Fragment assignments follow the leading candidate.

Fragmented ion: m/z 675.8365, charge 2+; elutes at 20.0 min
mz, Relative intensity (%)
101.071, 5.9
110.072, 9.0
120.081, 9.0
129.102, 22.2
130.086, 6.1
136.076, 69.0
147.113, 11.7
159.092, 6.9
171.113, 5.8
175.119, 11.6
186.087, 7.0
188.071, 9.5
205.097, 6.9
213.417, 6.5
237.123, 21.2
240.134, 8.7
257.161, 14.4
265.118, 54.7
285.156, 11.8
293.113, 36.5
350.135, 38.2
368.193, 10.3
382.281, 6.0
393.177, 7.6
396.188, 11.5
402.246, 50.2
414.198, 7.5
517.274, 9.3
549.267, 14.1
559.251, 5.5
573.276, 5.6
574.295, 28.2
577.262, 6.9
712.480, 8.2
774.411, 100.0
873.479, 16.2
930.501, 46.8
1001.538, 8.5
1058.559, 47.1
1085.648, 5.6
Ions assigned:
imm(Y)	136.076
y1	175.119
internal GAG	186.087
a2	265.118
internal GAGV	285.156
b2	293.113
b3	350.135
y3	402.246
y4	517.274
a6	549.267
b6-H2O	559.251
y5	574.295
b6	577.262
y7	774.411
y8	873.479
y9	930.501
y10	1001.538
y11	1058.559
Match: YEGAGVVTGN[Deamidated]NLR [weak]; YEGAGVVTGN[Deamidated]NIR [weak]

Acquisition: The biological material was derived from Legionella pneumophila. The digesting enzyme was trypsin. The fragmentation method was HCD, and the measurements were made on Q Exactive.